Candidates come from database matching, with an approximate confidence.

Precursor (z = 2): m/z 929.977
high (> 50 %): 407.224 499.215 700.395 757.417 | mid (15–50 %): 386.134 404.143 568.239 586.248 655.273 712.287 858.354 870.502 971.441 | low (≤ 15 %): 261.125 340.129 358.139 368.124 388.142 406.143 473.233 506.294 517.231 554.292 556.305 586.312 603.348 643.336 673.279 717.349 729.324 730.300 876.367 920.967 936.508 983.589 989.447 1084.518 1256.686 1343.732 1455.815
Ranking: unidentified
Observed mass: 1857.939 Da

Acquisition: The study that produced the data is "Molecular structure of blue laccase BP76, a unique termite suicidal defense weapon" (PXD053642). The sample was obtained from Neocapritermes taracua. For digestion, trypsin was used. The mass spectrometer was timsTOF SCP.